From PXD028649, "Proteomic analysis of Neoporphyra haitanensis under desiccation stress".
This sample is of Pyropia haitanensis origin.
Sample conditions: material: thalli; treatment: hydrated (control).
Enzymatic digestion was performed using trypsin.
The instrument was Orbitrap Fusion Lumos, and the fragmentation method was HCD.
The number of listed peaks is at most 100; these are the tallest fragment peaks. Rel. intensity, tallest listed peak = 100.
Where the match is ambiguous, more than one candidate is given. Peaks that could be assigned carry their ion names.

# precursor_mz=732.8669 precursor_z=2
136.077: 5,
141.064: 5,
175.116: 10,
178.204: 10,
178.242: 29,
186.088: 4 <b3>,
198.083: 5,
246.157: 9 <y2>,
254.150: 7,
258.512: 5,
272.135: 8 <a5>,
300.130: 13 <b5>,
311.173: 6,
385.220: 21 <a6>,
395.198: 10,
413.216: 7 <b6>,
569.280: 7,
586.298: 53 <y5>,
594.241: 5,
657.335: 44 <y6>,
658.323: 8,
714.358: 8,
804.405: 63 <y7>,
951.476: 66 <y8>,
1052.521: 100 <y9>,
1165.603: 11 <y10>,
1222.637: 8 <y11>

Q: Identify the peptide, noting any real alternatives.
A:
#1 GGAGGLTFFAPNEAR (prob. 99%)

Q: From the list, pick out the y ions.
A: y2, y5, y6, y7, y8, y9, y10 and y11.

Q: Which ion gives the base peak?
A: You are looking at y9 at m/z 1052.521, which corresponds to the last 9 residues (TFFAPNEAR), charge 1+.

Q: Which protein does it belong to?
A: Uncharacterized protein (I4F81_001363, A0ACC3BMM8, Pyropia yezoensis), residues 598 to 612.